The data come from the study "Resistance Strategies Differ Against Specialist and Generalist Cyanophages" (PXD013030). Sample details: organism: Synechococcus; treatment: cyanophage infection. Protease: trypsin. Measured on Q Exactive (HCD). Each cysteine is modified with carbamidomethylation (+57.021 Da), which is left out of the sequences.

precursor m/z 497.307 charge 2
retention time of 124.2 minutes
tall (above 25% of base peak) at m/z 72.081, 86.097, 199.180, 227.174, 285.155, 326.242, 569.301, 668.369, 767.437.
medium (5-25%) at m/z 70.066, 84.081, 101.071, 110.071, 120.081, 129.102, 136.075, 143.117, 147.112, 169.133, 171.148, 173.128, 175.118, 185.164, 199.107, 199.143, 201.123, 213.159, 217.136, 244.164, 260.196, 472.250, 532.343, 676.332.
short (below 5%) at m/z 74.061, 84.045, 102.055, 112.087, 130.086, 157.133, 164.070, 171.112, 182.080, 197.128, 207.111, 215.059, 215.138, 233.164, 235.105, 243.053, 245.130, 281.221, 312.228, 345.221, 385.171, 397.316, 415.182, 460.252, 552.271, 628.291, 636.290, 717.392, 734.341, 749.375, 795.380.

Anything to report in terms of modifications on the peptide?
No, nothing to report.

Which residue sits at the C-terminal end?
Arginine (R).

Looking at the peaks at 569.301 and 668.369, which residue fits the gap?
The residue matching the gap of 99.068 is valine (V), residue mass 99.068.

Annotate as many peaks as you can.
70.066 -> imm P | 72.081 -> imm V | 84.045 -> imm E-18 | 86.097 -> imm L/I | 102.055 -> imm E | 112.087 -> imm R-17 | 169.133 -> int. VP-28 | 171.148 -> int. VV-28 | 175.118 -> y1 | 185.164 -> int. LV-28 | 197.128 -> int. VP | 199.143 -> int. VV | 199.180 -> a2 | 213.159 -> int. LV | 227.174 -> b2 | 285.155 -> y5^2 | 312.228 -> int. LVV | 326.242 -> b3 | 472.250 -> y4 | 552.271 -> y5-17 | 569.301 -> y5 | 668.369 -> y6 | 767.437 -> y7

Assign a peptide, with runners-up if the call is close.
LLVVPPAER (99%)